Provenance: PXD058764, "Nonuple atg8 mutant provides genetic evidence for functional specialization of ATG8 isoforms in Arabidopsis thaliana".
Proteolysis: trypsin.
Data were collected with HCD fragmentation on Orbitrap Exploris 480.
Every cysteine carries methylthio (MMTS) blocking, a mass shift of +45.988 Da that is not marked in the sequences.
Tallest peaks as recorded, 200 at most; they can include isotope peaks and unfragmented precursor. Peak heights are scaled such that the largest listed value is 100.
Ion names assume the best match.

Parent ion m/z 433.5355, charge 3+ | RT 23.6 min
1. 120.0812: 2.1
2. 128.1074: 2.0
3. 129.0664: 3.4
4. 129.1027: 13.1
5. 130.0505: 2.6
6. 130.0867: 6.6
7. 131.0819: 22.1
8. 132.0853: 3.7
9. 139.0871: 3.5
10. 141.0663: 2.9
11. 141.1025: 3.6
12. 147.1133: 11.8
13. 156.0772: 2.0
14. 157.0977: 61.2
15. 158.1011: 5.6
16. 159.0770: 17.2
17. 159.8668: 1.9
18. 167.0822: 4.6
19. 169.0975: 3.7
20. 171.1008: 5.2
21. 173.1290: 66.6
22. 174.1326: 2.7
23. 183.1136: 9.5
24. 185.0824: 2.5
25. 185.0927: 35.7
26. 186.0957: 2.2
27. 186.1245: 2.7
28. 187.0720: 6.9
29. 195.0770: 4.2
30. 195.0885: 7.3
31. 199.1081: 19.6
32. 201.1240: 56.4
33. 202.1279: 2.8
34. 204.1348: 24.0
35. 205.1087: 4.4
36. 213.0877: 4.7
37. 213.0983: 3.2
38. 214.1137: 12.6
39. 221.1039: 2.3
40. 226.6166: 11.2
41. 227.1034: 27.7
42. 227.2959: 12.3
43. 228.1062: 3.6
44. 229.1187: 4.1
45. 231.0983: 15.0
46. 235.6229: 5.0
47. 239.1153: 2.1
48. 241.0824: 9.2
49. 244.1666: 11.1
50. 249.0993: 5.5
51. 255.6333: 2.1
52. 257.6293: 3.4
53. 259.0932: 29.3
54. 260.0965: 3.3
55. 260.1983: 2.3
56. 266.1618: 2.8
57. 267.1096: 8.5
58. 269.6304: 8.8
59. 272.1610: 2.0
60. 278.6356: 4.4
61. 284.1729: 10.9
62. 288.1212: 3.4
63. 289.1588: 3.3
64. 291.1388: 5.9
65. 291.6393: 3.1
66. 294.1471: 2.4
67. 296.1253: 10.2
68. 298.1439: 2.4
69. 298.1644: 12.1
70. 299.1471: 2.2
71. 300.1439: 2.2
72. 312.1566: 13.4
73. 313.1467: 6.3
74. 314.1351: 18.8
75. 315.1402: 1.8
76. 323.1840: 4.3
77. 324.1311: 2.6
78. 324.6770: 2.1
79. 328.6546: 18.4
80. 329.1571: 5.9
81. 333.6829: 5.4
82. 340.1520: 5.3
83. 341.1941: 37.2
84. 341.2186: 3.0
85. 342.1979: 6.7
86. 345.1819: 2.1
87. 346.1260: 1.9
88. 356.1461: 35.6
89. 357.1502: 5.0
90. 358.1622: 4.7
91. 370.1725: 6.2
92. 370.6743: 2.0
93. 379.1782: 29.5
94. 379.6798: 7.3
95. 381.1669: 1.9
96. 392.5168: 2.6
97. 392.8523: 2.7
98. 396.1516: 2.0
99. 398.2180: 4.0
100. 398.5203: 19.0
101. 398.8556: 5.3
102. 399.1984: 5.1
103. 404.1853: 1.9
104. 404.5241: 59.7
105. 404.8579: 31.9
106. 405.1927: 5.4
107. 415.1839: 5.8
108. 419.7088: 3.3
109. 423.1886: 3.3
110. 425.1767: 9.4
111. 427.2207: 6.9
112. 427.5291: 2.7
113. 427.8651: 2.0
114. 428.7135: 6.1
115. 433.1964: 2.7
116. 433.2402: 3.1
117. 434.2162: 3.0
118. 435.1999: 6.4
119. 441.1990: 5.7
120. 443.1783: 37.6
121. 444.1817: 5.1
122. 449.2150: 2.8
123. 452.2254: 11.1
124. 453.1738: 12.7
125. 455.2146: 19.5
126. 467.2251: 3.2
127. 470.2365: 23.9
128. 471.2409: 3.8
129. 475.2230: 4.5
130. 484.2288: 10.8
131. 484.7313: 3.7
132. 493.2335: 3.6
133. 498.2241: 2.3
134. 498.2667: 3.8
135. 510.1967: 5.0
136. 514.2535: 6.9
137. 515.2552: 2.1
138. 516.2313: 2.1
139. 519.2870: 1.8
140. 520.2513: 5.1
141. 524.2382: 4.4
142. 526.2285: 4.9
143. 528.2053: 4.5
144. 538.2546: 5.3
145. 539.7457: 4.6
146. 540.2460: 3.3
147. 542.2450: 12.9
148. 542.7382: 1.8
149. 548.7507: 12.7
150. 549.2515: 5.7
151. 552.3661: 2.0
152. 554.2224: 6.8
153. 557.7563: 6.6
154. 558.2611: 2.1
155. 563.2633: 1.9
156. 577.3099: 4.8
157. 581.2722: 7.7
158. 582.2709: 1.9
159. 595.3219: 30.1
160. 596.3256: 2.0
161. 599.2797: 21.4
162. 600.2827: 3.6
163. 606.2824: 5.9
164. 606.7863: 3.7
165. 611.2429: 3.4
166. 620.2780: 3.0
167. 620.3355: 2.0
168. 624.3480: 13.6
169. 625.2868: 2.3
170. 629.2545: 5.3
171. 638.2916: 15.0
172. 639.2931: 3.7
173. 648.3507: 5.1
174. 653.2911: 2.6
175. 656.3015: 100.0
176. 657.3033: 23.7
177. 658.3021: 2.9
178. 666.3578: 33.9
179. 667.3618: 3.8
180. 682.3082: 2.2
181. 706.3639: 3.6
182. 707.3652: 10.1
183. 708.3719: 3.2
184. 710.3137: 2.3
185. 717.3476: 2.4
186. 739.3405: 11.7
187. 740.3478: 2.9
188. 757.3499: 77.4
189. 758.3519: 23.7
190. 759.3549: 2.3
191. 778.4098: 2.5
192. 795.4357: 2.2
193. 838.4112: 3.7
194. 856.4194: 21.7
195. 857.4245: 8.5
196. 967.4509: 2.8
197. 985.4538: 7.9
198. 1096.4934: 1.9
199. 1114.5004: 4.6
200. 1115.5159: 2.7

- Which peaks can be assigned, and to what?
  y1-H2O+ (129.1027); y1-NH3+ (130.0867); int TG-CO (131.0819); int TG-CO 13C (132.0853); int TG-H2O (141.0663); y1+ (147.1133); a2+ (157.0977); a2+ 13C (158.1011); int TG (159.0770); b2-H2O+ (167.0822); y3++ (171.1008); int VT-CO (173.1290); int VT-CO 13C (174.1326); int VT-H2O (183.1136); b2+ (185.0927); b2+ 13C (186.0957); y2-H2O+ (186.1245); int GE (187.0720); int HG (195.0885); int PE-CO (199.1081); int VT (201.1240); int VT 13C (202.1279); y2+ (204.1348); y4-H2O++ (226.6166); int PE (227.1034); int PE 13C (228.1062); int EV (229.1187); int EE-CO (231.0983); y4++ (235.6229); int EH-CO (239.1153); int EE-H2O (241.0824); int EH-H2O (249.0993); int EE (259.0932); int EE 13C (260.0965); int EH (267.1096); int TGE (288.1212); y5-H2O++ (291.1388); y5-H2O++ 13C (291.6393); b3-H2O+ (296.1253); y5++ (300.1439); b3+ (314.1351); b3+ 13C (315.1402); y3-H2O+ (323.1840); int EHG (324.1311); y6++ (328.6546); y9+++ (329.1571); int EEV-H2O (340.1520); y3+ (341.1941); y3+ 13C (342.1979); int PEE (356.1461); int PEE 13C (357.1502); int EEV (358.1622); y7-H2O++ (370.1725); y7-H2O++ 13C (370.6743); y7++ (379.1782); y7++ 13C (379.6798); int EEH (396.1516); y11+++ (404.5241); y11+++ 13C (404.8579); y11+++ 13C2 (405.1927); a4+ (415.1839); y8-H2O++ (419.7088); parent-H2O+++ (427.5291); parent-H2O+++ 13C (427.8651); y8++ (428.7135); b4+ (443.1783); b4+ 13C (444.1817); y4-H2O+ (452.2254); int GEEH (453.1738); int PEEV (455.2146); y4+ (470.2365); y4+ 13C (471.2409); y9-H2O++ (484.2288); y9-H2O++ 13C (484.7313); y9++ (493.2335); a5+ (514.2535); a5+ 13C (515.2552); b5-H2O+ (524.2382); b5+ (542.2450); y10-H2O++ (548.7507); y10-H2O++ 13C (549.2515); y10++ (557.7563); y10++ 13C (558.2611); y5-H2O+ (581.2722); y5-H2O+ 13C (582.2709); y5+ (599.2797); y5+ 13C (600.2827); y11++ (606.2824); y11++ 13C (606.7863); b6-H2O+ (625.2868); y6-H2O+ (638.2916); y6-H2O+ 13C (639.2931); y6+ (656.3015); y6+ 13C (657.3033); y6+ 13C2 (658.3021); b7-H2O+ (682.3082); y7-H2O+ (739.3405); y7-H2O+ 13C (740.3478); y7+ (757.3499); y7+ 13C (758.3519); y7+ 13C2 (759.3549); y8-H2O+ (838.4112); y8+ (856.4194); y8+ 13C (857.4245); y9-H2O+ (967.4509); y9+ (985.4538); y10-H2O+ (1096.4934); y10+ (1114.5004)

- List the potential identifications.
  SPEEVTGEEHGK
Reliability: 99%